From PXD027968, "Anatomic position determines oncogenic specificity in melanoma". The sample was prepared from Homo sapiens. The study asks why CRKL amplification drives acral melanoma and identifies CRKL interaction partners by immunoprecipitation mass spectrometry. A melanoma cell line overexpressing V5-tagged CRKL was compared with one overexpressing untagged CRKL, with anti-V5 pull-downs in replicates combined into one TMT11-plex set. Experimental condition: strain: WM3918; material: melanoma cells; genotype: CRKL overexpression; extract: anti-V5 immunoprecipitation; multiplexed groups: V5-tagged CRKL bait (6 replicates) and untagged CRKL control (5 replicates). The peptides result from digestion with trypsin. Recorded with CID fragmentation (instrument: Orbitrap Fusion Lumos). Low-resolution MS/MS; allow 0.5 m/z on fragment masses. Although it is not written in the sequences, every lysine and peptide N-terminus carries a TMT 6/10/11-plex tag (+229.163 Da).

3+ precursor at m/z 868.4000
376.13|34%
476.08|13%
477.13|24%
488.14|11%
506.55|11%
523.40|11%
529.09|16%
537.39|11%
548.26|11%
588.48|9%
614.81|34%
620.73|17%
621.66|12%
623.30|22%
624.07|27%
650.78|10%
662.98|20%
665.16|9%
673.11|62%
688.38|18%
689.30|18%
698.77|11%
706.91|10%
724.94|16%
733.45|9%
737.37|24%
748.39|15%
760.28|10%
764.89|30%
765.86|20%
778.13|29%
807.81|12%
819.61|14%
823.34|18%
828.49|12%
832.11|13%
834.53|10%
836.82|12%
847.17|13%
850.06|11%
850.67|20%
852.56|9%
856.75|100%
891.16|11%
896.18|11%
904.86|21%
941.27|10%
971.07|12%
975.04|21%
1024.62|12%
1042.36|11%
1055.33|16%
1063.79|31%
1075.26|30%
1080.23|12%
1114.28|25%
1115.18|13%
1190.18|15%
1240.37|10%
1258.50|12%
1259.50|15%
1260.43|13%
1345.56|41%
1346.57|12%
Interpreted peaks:
  376.13 y1 +K
  477.13 y2 +T
  548.26 y3 +A
  778.13 y5 +DD
  941.27 y6 +Y
  1042.36 y7 +T
  764.89 y11^2
  975.04 b7
  688.38 b11^2
  971.07 b15^2
  1063.79 b17^2 +DA
  760.28 y5-18
  614.81 b10-18^2 or y8^2
  1114.28 b18^2 or y18-18^2
Peptide call: QYAN(-17.03)DNGVDGEWTYDDATK
Confidence in the match: less likely
Runners-up: Q(-17.03)YANDNGVDGEWTYDDATK (less likely); QYANDN(-17.03)GVDGEWTYDDATK (less likely)
The site of the modification is ambiguous.
Neutral mass: 2602.178 Da